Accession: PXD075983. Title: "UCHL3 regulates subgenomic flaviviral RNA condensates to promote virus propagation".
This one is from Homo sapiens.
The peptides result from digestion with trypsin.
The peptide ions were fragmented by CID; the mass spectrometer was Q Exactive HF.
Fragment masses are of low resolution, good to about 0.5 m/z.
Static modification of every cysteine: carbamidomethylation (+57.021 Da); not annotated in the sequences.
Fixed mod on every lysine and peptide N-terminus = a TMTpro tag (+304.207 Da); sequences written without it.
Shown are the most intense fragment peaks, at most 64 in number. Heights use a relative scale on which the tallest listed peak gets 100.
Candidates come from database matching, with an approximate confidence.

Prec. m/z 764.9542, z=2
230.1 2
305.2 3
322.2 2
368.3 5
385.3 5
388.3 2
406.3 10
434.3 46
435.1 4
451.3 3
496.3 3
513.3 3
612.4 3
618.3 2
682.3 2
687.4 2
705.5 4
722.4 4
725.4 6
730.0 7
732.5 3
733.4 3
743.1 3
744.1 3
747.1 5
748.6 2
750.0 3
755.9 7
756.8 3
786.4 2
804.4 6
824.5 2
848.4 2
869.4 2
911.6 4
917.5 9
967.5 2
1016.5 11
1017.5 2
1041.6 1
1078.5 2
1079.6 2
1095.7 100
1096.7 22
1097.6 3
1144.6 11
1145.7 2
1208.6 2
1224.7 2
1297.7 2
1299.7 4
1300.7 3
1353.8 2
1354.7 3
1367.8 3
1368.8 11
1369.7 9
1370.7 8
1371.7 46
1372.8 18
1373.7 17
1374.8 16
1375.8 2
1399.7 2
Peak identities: {"y3 +PLR": 385.3, "y5 +VQ": 612.4, "y6 +L": 725.4, "y7 +V": 824.5, "y8 +S": 911.6, "y10 +PS": 1095.7, "b1 +E": 434.3, "b3 +PS": 618.3, "b4 +S": 705.5, "b5 +V": 804.4, "b6 +L": 917.5, "b7 +V": 1016.5, "b8 +Q": 1144.6, "b10 +PL": 1354.7, "y3-NH3": 368.3, "y4-NH3": 496.3, "b4-H2O": 687.4, "b5-H2O": 786.4, "b9-NH3": 1224.7, "a1": 406.3, "parent-H2O^2": 755.9, "b1 iso1": 435.1, "b7 iso1": 1017.5, "y10 iso1": 1096.7, "b8 iso1": 1145.7}
Likeliest peptide: EPSSVLVQPLR (confidence 99%)
Elemental formula: C62[13C]7H118N16[15N]2O20
Calculated mass: 1527.8945 Da
Intensity explained: 57%
Protein match: La-related protein 4 (LARP4, Q71RC2)
Order not shown by the fragments: P2-S3, P9-L10